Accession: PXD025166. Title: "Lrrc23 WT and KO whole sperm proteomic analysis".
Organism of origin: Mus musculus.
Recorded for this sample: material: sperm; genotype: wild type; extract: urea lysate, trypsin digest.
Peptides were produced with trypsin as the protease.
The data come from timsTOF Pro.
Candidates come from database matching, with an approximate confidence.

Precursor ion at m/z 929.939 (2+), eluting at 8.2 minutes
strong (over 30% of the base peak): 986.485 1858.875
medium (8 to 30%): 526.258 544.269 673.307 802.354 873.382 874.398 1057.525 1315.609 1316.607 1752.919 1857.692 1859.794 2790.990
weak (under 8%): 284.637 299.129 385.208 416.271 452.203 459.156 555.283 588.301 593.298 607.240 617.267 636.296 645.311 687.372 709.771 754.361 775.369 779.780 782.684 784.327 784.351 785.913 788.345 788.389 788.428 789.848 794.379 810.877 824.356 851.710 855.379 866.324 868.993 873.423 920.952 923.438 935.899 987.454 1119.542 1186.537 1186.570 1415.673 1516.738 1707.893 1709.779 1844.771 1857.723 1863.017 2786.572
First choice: SGGAATVEEAPSDVEAAAAR (90%)
Formula: C75H123N23O32 | Calculated mass: 1857.8704 Da | From protein: PDZ domain-containing protein GIPC3 (Gipc3, Q8R5M0) | Neutral mass: 1857.863 Da | Order not shown by the fragments: S1-V7, P11-D13, E15-R20
Fragment matches: 526.26: b7-18 | 544.27: b7 | 588.30: y6 | 673.31: b8 | 687.37: y7 | 784.35: b9-18 | 802.35: b9 | 855.38: b10-18 | 873.38: b10 | 920.95: precursor-18^2 | 986.49: y10 | 1057.53: y11 | 1186.57: y12 | 1315.61: y13 | 1316.61: y13 13C | 1858.88: precursor